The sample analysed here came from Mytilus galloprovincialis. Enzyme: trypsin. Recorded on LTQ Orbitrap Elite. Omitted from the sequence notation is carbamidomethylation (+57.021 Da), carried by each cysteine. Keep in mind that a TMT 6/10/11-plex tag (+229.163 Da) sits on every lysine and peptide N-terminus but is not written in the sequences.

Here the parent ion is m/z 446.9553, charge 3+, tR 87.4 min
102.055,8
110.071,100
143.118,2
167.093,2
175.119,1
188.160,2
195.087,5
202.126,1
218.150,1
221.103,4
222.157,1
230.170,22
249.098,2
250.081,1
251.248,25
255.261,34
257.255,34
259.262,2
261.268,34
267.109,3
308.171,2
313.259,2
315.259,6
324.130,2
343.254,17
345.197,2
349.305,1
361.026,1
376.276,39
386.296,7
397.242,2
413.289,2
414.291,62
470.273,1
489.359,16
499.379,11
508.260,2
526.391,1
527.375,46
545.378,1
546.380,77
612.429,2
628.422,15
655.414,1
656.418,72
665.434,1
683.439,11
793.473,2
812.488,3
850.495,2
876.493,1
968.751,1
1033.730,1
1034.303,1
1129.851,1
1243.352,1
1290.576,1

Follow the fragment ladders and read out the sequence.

The 3+ precursor at m/z 446.9553 corresponds to a neutral mass of 1337.844 Da.

The y ladder begins at 19.018 (water plus a proton) and is read from the C-terminus:
y1 376.276: +357.258 = K(+229.16)
y2 489.359: +113.083 = L/I
y3 546.380: +57.021 = G
y4 683.439: +137.059 = H
y5 812.488: +129.049 = E
From the final y ion to the full peptide (MH+): 526.36 = an open gap

From the N-terminus, the b series, with one proton (1.007) as its origin:
b1 343.254: +342.247 = L/I with the terminal +229.16
b2 414.291: +71.037 = A
b3 527.375: +113.084 = L/I
b4 656.418: +129.043 = E
b5 793.473: +137.055 = H
b6 850.495: +57.022 = G
Final b -> MH+ less water: 470.35 = maybe K(+229.16) + L/I; order not shown

It matches LAIEHGIK, which is 1337.844 Da by calculation. Telling L from I takes more than these masses.

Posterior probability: 99%
Fragment annotation: 102.055 Imm-E | 110.071 Imm-H | 167.093 internal HG-28 | 195.087 internal HG | 230.170 intact tag | 249.098 internal EH-18 | 267.109 internal EH | 308.171 internal HGI | 315.259 a1 | 324.130 internal EHG | 343.254 b1 | 376.276 y1 | 386.296 a2 | 397.242 b5^2+ | 414.291 b2 | 489.359 y2 | 499.379 a3 | 527.375 b3 | 546.380 y3 | 628.422 a4 | 656.418 b4 | 665.434 y4-18 | 683.439 y4 | 793.473 b5 | 812.488 y5 | 850.495 b6